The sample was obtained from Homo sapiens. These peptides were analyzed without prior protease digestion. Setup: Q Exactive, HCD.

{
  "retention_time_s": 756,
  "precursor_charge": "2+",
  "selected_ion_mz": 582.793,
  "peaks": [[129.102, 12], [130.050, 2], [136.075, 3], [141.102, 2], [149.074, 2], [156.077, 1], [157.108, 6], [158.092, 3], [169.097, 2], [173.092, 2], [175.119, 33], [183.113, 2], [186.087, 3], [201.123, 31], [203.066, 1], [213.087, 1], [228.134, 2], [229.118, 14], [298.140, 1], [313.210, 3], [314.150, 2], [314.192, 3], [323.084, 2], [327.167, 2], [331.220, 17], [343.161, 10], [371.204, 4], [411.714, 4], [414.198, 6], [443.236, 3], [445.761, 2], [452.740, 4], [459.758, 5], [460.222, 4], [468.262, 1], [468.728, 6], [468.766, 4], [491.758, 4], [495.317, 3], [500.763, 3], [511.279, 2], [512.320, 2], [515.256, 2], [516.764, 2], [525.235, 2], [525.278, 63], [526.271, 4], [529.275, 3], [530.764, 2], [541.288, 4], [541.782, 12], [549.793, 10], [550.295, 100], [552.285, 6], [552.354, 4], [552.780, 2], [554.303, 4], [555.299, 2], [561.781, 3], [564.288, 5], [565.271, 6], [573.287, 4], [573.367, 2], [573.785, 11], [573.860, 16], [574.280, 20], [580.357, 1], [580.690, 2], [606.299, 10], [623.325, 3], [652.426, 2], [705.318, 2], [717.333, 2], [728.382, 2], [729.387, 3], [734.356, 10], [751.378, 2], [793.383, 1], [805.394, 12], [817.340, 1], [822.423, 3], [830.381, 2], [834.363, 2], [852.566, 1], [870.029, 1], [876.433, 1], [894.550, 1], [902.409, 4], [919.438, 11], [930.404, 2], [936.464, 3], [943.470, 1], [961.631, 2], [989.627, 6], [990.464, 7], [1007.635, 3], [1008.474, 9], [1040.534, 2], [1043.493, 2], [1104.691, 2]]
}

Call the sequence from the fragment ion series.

At charge 2+, a precursor m/z of 582.793 gives a neutral mass of 1163.571 Da.

Starting from water plus a proton (19.018), the y series reads from the C-terminus:
y1 175.119: +156.101 = R
y2 331.220: +156.101 = R
y4 623.325: +292.105 = a gap (could be E + Y, in either order)
y5 751.378: +128.053 = Q
y6 822.423: +71.045 = A
y7 936.464: +114.041 = N
Last y -> MH+ (whole peptide): 228.11 = a gap (could be D + L/I, or E + V, in either order)

b series, reading in from the N-terminus, initial value a proton (1.007):
b2 229.118: +228.111 = a gap (could be D + L/I, or E + V, or M + P, in either order)
b3 343.161: +114.043 = N
b4 414.198: +71.037 = A
b6 705.318: +291.120 = a gap (could be Q + Y, in either order)
b7 834.363: +129.045 = E
b8 990.464: +156.101 = R
Step from the final b ion to the whole peptide (MH+ - H2O): 156.10 = R

Between the cleavages of b 705.318 and y 623.325, by the precursor mass: 163.06 = Y

Reading, N- to C-terminus: [228.111]NAQYERR (unresolved stretches are given as masses).

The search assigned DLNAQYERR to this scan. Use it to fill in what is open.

228.111 = DL (calculated 228.111)
Peptide mass: 1163.568 Da (calculated).

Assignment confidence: high, 99%
Fragment ions: 136.075 -> imm Y; 157.108 -> y1-18; 158.092 -> y1-17; 175.119 -> y1; 186.087 -> internal NA; 201.123 -> a2; 228.134 -> internal LN; 229.118 -> b2; 313.210 -> y2-18; 314.192 -> y2-17; 331.220 -> y2; 343.161 -> b3; 411.714 -> y6^2+; 414.198 -> b4; 443.236 -> y3-17; 460.222 -> y7-17^2+; 516.764 -> y8-17^2+; 525.235 -> b5-17; 525.278 -> y8^2+; 573.785 -> prec-18^2+; 574.280 -> prec-17^2+; 606.299 -> y4-17; 623.325 -> y4; 705.318 -> b6; 734.356 -> y5-17; 751.378 -> y5; 805.394 -> y6-17; 817.340 -> b7-17; 822.423 -> y6; 834.363 -> b7; 919.438 -> y7-17; 936.464 -> y7; 990.464 -> b8